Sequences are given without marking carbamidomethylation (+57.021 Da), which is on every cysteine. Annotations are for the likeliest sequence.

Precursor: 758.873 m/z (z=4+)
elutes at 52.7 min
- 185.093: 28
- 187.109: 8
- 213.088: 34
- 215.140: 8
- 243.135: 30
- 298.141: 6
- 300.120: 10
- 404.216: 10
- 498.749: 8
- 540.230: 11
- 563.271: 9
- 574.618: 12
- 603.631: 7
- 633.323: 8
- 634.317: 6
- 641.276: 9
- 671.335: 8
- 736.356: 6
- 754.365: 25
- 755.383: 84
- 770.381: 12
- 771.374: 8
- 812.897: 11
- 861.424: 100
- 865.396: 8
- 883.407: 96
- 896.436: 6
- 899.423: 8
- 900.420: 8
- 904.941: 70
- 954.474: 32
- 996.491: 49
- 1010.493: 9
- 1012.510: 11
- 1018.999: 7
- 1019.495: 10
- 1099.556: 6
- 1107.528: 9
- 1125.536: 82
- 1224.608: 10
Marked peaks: 404.216 (y4), 633.323 (y6), 770.381 (y7), 899.423 (y8), 1012.510 (y9), 671.335 (y12++), 755.383 (y14++), 812.897 (y15++), 861.424 (y16++), 574.618 (y16+++), 904.941 (y17++), 603.631 (y17+++), 954.474 (y18++), 1018.999 (y19++), 213.088 (b2), 540.230 (b5), 641.276 (b6), 754.365 (b7), 883.407 (b8), 996.491 (b9), 1125.536 (b10), 1224.608 (b11), 736.356 (b7-H2O), 865.396 (b8-H2O), 1107.528 (b10-H2O), 185.093 (a2), 187.109 (int VS), 215.140 (int TL), 243.135 (int LE), 300.120 (int SPD), 900.420 (y8 iso1), 1019.495 (y19++ iso1)
Sequence: DPPTETLELEVSPDPASQ[Deamidated]ILEHTQGAEK
Match confidence: medium, 80%
Alternatives: PDPTETLELEVSPDPASQ[Deamidated]ILEHTQGAEK (very low, 15%)

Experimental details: The material is from Homo sapiens. The sample was digested using trypsin. Fragmentation by HCD.